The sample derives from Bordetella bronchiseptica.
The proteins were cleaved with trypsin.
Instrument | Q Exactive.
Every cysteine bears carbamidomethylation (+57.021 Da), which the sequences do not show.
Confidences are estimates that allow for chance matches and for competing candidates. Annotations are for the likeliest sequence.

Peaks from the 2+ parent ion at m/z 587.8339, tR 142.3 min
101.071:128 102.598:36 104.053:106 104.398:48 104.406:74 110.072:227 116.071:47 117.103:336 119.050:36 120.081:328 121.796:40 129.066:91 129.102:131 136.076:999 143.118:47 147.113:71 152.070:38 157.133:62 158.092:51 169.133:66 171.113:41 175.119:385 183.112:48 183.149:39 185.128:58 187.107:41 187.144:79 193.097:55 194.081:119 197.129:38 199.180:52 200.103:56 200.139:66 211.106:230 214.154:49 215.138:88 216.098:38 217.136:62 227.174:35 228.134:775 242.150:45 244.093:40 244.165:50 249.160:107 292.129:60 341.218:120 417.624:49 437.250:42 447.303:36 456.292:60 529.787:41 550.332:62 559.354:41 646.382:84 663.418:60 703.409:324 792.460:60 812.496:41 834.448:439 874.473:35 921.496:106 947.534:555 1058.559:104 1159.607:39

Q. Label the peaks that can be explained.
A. y1 +R 175.119 | y5 559.354 | y6 +S 646.382 | y7 +G 703.409 | y8 +M 834.448 | y9 +L 947.534 | b2 +VQ 228.134 | b3 +L 341.218 | y1-NH3 158.092 | y10-NH3 1058.559 | y10-NH3++ 529.787 | b2-NH3 211.106 | a2 200.139 | TI-CO internal 187.144 | TI-H2O internal 197.129 | IL-CO internal 199.180 | QL-CO internal 214.154 | TI internal 215.138 | IL internal 227.174 | QL internal 242.150 | immonium Q 101.071 | immonium M 104.053

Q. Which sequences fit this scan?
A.
1. VQLMGSGTILR, probability 99%
Likely co-fragmented peptide: AGYLAQTHEELLVYR (3+, m/z 588.31): b2 129.066 | b3 292.129 | y3 437.250 | y4 550.332 | y5 663.418 | y6 792.460 | y7 921.496 | y9 1159.607